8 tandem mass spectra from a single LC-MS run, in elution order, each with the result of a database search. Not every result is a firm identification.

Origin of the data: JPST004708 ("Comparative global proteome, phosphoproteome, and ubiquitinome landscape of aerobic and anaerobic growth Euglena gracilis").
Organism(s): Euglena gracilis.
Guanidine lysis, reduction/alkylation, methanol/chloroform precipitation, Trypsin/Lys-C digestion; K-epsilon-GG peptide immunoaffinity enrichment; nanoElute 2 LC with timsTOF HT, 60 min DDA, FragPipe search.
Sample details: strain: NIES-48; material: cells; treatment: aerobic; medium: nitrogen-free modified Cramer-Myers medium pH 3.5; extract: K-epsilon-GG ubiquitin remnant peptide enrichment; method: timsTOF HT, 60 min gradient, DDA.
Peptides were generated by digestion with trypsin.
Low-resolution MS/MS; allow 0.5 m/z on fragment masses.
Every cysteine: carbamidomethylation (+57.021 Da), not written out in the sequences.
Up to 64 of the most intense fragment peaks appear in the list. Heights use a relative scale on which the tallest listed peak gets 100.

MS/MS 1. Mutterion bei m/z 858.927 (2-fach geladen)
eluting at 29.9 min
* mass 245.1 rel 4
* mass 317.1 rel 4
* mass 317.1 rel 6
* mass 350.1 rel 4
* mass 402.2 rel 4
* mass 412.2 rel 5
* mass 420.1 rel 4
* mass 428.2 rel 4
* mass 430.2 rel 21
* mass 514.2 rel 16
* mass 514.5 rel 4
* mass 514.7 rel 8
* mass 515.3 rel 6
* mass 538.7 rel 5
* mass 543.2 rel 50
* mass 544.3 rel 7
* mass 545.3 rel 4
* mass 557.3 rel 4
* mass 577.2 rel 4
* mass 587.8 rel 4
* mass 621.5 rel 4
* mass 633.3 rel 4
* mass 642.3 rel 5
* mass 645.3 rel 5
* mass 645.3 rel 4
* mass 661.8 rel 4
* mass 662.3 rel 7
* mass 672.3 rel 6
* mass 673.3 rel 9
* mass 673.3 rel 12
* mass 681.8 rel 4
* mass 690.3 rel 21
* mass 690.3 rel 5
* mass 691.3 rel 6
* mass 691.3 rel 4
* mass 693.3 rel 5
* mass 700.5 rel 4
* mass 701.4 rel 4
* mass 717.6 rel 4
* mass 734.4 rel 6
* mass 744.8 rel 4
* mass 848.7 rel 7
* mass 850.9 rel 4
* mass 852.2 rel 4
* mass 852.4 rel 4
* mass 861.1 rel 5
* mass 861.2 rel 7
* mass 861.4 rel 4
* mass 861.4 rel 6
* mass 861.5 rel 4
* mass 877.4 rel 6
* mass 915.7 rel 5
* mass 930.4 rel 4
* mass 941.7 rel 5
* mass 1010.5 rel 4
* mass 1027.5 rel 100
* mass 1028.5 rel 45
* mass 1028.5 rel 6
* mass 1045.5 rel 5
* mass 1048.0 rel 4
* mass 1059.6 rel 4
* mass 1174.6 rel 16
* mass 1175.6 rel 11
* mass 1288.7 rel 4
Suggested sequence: DSNLLFPPEASEK[+114.0429]R
ID confidence: strong
Matched intensity: 62%; Residues the ladder does not order: D1-N3, P8-A10, S11-R14
Assigned peaks: 317.1 -> b3, 402.2 -> a4, 412.2 -> b4-H2O, 430.2 -> b4, 514.2 -> y8²⁺, 543.2 -> b5, 544.3 -> b5 iso1, 587.8 -> y9²⁺, 633.3 -> y4, 662.3 -> a6, 672.3 -> b6-H2O, 673.3 -> b6-NH3, 690.3 -> b6, 930.4 -> y7, 1010.5 -> y8-NH3, 1027.5 -> y8, 1028.5 -> y8 iso1, 1174.6 -> y9, 1175.6 -> y9 iso1

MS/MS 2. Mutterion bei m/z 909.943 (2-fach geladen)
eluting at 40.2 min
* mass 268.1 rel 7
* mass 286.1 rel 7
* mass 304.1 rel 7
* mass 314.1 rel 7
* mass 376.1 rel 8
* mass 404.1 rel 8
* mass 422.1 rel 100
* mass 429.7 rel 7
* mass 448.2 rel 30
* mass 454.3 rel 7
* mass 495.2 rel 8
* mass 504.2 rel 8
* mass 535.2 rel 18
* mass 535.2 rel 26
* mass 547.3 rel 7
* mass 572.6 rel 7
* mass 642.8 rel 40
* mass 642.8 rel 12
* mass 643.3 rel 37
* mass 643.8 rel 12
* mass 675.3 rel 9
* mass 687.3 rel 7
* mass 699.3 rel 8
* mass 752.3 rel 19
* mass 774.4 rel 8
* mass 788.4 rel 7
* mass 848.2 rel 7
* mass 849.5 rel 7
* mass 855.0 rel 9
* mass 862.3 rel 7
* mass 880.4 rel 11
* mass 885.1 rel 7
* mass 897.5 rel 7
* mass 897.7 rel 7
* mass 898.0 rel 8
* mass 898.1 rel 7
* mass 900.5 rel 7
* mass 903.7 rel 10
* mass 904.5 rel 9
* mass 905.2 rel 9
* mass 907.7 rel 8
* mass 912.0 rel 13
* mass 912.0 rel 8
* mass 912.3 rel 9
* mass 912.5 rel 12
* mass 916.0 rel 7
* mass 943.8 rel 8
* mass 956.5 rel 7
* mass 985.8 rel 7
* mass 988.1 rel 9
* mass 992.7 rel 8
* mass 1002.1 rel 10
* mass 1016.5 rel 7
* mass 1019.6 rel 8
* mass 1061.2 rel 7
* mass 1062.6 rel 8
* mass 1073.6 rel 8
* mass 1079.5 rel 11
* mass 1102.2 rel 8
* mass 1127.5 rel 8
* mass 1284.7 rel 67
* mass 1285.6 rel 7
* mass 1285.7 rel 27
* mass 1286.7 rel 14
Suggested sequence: EYELPDGNIIQVGSER
ID confidence: strong
Matched intensity: 42%; Residues the ladder does not order: E1-E3, P5-I9, G13-S14, E15-R16
Assigned peaks: 286.1 -> y2-H2O, 304.1 -> y2, 404.1 -> b3-H2O, 422.1 -> b3, 448.2 -> y4, 535.2 -> b4, 547.3 -> y5, 642.8 -> y12²⁺, 675.3 -> y6, 699.3 -> y13²⁺, 788.4 -> y7, 900.5 -> b8-H2O, 1127.5 -> b10-NH3, 1284.7 -> y12, 1285.6 -> y12 iso1

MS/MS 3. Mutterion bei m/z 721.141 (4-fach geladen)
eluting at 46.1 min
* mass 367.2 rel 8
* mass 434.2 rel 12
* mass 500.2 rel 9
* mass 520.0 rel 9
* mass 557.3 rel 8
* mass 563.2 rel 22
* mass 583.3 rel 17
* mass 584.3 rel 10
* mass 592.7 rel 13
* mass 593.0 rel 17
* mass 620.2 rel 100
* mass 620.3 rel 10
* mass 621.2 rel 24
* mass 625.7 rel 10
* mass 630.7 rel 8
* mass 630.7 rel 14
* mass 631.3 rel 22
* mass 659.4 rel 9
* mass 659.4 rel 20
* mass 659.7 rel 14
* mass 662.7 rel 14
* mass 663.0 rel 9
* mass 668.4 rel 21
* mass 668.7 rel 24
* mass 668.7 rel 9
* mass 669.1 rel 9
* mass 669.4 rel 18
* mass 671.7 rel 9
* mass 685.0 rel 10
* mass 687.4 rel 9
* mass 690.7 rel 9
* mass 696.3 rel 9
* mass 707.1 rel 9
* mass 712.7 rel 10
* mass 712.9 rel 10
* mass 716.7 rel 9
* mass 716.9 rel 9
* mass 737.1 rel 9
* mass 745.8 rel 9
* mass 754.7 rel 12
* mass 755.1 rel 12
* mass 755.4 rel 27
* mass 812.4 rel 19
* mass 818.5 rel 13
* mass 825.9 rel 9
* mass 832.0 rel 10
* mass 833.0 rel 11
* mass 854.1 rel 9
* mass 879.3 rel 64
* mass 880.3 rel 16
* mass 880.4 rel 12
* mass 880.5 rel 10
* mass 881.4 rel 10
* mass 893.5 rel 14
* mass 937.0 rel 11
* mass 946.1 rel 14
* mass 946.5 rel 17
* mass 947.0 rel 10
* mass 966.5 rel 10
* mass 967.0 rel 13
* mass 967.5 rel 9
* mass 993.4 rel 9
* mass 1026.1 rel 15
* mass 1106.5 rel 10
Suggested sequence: LQNPMREIRVAKLIINICVGESGDR
ID confidence: strong
Matched intensity: 26%; Residues the ladder does not order: L1-I14, N16-I17, C18-V19, S22-R25
Assigned peaks: 434.2 -> y4, 563.2 -> y5, 620.2 -> y6, 716.9 -> p-H2O⁴⁺, 832.0 -> b14²⁺, 879.3 -> y8, 880.3 -> y8 iso1, 1106.5 -> y10

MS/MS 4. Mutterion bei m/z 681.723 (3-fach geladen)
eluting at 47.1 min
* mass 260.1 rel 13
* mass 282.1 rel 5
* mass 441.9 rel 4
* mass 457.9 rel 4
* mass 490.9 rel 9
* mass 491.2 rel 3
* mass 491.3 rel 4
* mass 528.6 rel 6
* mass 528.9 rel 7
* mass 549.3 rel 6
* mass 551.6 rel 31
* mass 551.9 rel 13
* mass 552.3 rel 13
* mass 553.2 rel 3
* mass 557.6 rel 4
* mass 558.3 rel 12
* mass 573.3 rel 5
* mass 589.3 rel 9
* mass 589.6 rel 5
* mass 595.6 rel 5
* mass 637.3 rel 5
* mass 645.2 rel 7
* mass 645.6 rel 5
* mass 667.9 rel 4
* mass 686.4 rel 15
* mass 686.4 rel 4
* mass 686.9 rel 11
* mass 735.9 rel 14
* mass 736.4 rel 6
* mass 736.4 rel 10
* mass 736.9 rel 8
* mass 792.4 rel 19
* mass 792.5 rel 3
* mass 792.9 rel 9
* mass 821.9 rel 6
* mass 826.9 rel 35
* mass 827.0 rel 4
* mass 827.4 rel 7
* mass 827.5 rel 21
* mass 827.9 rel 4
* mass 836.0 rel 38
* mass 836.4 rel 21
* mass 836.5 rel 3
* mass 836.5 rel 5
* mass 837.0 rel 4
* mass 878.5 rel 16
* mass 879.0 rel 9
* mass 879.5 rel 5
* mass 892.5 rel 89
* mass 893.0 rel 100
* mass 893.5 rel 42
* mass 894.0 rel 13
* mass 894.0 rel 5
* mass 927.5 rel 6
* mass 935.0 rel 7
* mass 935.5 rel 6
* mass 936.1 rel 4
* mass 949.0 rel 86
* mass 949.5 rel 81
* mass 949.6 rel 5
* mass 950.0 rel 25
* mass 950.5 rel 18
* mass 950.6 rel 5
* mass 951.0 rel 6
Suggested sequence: FAIREGGRTVGAGVVLSIIQ
ID confidence: strong
Matched intensity: 34%; Residues the ladder does not order: F1-V14
Assigned peaks: 260.1 -> y2, 573.3 -> y5, 686.4 -> b14²⁺, 735.9 -> b15²⁺, 792.4 -> b16²⁺, 826.9 -> b17-H2O²⁺, 836.0 -> b17²⁺, 893.0 -> b18²⁺, 949.5 -> b19²⁺

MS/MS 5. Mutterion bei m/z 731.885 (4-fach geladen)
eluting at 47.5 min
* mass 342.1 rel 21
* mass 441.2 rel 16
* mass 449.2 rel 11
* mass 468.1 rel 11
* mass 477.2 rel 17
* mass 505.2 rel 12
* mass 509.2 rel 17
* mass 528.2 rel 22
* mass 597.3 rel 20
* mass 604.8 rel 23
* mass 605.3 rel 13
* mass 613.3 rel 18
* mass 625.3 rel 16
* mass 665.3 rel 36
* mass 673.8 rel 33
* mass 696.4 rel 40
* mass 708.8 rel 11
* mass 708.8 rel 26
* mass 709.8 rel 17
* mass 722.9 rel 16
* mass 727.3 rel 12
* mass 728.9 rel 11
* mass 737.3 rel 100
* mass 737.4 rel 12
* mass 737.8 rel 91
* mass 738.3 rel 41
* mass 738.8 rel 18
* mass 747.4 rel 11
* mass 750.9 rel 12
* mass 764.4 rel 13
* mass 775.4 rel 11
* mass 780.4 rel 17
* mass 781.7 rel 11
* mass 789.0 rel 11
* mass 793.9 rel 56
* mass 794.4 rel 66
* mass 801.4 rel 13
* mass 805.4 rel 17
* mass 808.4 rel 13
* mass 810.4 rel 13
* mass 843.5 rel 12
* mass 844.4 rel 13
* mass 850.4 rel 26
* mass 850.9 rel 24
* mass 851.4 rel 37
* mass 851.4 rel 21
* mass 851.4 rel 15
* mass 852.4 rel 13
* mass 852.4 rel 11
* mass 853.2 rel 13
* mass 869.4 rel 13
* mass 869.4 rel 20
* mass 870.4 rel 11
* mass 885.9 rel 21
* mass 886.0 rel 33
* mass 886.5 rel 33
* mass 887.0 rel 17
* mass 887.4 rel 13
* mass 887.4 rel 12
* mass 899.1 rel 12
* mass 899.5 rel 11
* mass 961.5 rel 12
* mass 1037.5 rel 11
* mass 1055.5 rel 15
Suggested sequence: ETEVKPGQWVAILGACGGLGHVGVQYAK
ID confidence: very strong
Matched intensity: 36%; Residues the ladder does not order: E1-Q8, A15-H21, G23-V24, Q25-K28
Assigned peaks: 342.1 -> b3-H2O, 441.2 -> b4-H2O, 509.2 -> y4, 528.2 -> b9²⁺, 613.3 -> b11²⁺, 665.3 -> y6, 708.8 -> y14²⁺, 737.3 -> y15²⁺, 764.4 -> y7, 794.4 -> y16²⁺, 850.4 -> y17²⁺, 851.4 -> b8-H2O, 869.4 -> b8, 886.5 -> y18²⁺, 899.1 -> b17²⁺ or y26³⁺, 1037.5 -> b9-H2O, 1055.5 -> b9

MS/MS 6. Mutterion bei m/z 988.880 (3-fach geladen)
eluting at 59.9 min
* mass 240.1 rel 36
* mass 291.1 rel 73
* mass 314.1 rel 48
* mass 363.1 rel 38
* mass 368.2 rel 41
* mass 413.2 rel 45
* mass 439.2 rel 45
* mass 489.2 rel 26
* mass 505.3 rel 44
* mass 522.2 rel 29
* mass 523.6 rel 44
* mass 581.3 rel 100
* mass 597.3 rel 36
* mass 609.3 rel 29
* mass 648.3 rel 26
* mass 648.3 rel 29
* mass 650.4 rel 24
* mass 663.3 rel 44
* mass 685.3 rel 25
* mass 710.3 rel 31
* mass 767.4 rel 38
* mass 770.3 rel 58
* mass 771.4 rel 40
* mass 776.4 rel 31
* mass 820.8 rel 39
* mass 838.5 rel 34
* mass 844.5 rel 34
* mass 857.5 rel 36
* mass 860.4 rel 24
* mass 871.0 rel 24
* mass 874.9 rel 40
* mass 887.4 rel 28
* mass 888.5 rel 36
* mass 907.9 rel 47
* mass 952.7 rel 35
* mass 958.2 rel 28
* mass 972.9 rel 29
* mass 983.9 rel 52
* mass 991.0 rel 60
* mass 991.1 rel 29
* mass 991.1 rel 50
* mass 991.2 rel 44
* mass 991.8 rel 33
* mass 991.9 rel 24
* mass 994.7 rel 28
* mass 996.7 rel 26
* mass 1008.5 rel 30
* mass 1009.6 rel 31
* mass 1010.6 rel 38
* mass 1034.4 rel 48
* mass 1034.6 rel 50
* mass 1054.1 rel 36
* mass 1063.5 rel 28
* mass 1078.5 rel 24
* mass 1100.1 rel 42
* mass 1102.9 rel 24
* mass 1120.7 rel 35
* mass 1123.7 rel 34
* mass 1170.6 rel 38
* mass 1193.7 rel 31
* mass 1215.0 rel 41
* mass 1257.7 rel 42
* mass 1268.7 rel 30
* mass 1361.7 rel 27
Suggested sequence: RVVQLAVVSGIAAPAISAALAYFDSYRR
ID confidence: strong
Matched intensity: 18%; Residues the ladder does not order: R1-V3, Q4-V7, V8-S9, I11-A12, A13-P14, A15-A19, L20-D24, S25-R28
Assigned peaks: 505.3 -> b10²⁺, 581.3 -> y4, 597.3 -> b12²⁺, 650.4 -> b6-NH3, 871.0 -> y25³⁺, 888.5 -> b19²⁺, 952.7 -> b9, 1009.6 -> b10, 1100.1 -> y21²⁺, 1193.7 -> b12, 1361.7 -> b14

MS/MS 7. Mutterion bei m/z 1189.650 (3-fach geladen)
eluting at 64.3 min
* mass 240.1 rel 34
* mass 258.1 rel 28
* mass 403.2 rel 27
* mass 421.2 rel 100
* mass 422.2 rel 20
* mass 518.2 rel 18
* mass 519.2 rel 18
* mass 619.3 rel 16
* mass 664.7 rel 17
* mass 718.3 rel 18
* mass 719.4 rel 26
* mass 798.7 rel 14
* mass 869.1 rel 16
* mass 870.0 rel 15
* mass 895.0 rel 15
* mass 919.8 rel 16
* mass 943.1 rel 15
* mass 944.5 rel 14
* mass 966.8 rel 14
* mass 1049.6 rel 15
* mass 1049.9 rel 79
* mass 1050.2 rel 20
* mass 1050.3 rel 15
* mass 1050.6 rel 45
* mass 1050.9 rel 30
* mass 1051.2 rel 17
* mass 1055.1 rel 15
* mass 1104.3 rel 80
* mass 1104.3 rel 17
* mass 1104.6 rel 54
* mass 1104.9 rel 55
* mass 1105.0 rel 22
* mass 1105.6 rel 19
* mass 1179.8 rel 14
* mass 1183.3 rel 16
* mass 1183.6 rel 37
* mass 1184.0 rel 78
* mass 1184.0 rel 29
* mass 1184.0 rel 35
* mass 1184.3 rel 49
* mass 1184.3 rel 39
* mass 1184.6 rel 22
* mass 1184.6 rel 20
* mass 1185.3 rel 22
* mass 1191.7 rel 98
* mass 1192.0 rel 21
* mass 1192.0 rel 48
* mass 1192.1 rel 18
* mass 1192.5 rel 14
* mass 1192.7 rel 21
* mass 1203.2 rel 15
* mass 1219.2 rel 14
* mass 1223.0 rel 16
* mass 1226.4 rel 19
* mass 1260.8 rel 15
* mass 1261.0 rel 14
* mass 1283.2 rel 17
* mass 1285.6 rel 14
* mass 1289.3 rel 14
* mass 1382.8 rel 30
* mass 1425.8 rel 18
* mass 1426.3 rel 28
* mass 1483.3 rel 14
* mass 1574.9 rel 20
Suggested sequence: EKYPTVSTADLWALASVVAIEVAGGPVIPFRPGR
ID confidence: weak
Assigned peaks: 240.1 -> b2-H2O, 258.1 -> b2, 403.2 -> b3-H2O or b7²⁺, 421.2 -> b3, 422.2 -> b3 iso1, 518.2 -> b4, 619.3 -> b5, 718.3 -> b6, 966.8 -> b18²⁺, 1049.6 -> b20-H2O²⁺ or y31³⁺, 1104.3 -> y32³⁺, 1184.0 -> p-H2O³⁺, 1425.8 -> y28²⁺

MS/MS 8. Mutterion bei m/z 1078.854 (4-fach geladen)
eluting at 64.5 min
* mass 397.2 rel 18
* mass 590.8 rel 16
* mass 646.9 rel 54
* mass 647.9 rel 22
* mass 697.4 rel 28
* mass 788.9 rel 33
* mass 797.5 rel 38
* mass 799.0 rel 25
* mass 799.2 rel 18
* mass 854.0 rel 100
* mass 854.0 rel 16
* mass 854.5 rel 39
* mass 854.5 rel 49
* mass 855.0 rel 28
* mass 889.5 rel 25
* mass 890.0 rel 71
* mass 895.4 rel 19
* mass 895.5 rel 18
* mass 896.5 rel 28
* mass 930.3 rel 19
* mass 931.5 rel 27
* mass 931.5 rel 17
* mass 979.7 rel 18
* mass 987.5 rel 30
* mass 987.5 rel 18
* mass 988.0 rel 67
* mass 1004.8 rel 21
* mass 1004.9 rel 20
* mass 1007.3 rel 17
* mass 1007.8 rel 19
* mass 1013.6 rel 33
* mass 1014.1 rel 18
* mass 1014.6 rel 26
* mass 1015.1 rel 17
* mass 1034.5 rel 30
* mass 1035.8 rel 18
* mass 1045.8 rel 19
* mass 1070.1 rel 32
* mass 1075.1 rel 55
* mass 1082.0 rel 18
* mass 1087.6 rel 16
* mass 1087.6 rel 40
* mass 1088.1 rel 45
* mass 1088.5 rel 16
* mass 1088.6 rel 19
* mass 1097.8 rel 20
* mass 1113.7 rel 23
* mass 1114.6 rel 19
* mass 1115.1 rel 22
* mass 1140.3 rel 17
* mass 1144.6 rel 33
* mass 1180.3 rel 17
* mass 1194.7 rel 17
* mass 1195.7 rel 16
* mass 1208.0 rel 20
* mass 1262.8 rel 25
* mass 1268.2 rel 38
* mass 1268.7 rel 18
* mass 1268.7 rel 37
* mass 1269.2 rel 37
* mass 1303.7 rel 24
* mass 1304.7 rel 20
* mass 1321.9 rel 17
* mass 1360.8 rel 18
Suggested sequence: HPAKTLFLISAITSLLAFTLSLIAIFVPWSWKDTAVGQR
ID confidence: strong
Matched intensity: 34%; Residues the ladder does not order: H1-I12, S14-L15, I23-A24, I25-R39
Assigned peaks: 646.9 -> b12²⁺, 697.4 -> b13²⁺, 797.5 -> b15²⁺, 854.0 -> b16²⁺, 890.0 -> b17²⁺, 895.4 -> y15²⁺, 987.5 -> y17²⁺, 1007.8 -> y27³⁺, 1013.6 -> b19²⁺, 1070.1 -> b20²⁺, 1088.1 -> y19²⁺, 1113.7 -> b21²⁺, 1144.6 -> y20²⁺, 1194.7 -> y21²⁺, 1268.2 -> y22²⁺, 1303.7 -> y23²⁺